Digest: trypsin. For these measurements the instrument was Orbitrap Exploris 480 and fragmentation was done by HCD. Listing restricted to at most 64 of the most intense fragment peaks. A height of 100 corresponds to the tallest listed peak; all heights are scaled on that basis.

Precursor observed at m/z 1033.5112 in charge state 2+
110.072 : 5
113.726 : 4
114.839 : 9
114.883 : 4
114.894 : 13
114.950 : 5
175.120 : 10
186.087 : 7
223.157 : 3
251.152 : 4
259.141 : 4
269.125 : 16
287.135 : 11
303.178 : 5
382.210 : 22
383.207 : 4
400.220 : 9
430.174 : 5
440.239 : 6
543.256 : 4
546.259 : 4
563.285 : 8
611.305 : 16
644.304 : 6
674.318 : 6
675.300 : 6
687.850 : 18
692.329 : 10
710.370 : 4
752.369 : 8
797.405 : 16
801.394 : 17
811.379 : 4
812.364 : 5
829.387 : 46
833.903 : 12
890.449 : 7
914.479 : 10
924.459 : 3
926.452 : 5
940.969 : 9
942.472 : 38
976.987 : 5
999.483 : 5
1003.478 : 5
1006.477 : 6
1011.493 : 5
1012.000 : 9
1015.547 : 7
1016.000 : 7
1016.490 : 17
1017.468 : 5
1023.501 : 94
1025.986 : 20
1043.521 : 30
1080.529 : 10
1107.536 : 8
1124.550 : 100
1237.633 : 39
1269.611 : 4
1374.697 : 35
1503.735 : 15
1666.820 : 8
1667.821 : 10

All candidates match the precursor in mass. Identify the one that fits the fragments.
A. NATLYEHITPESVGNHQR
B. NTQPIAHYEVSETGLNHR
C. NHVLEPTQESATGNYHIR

Chosen: A (NATLYEHITPESVGNHQR). b and y ions matched in the spectrum: 26 for A, 1 for B and 1 for C.

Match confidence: near certain, 99%
Peak assignments: 175.120 is y_1, 303.178 is y_2, 440.239 is y_3, 611.305 is y_5, 710.370 is y_6, 797.405 is y_7, 926.452 is y_8, 1023.501 is y_9, 1124.550 is y_10, 1237.633 is y_11, 1374.697 is y_12, 687.850 is y_12^2, 1503.735 is y_13, 752.369 is y_13^2, 833.903 is y_14^2, 890.449 is y_15^2, 940.969 is y_16^2, 186.087 is b_2, 287.135 is b_3, 400.220 is b_4, 563.285 is b_5, 692.329 is b_6, 829.387 is b_7, 942.472 is b_8, 1043.521 is b_9, 1269.611 is b_11, 1006.477 is y_9-17, 269.125 is b_3-18, 382.210 is b_4-18, 546.259 is b_5-17, 674.318 is b_6-18, 675.300 is b_6-17, 811.379 is b_7-18, 812.364 is b_7-17, 924.459 is b_8-18, 259.141 is a_3, 801.394 is a_7, 914.479 is a_8, 223.157 is HI-28 internal, 251.152 is HI internal, 430.174 is YEH internal, 543.256 is LYEH internal, 110.072 is immonium H